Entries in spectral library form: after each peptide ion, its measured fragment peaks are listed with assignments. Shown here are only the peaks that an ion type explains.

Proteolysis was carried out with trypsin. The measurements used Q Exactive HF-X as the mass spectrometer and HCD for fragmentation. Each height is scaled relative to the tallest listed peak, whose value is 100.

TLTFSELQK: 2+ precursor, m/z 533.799
101.073, 16 "imm. Q" | 102.057, 8 "imm. E" |
120.083, 7 "imm. F" | 129.104, 41 "y_1-H2O" |
130.088, 11 "y_1-NH3" | 147.115, 21 "y_1" |
187.147, 100 "a_2" | 215.142, 27 "b_2" |
258.148, 6 "y_2-NH3" | 275.175, 6 "y_2" |
388.263, 6 "y_3" | 524.796, 4 "parent-H2O 2+" |
525.289, 5 "parent-NH3 2+" | 604.338, 15 "y_5" |
751.409, 15 "y_6" | 852.459, 45 "y_7"
Match confidence: high, 99%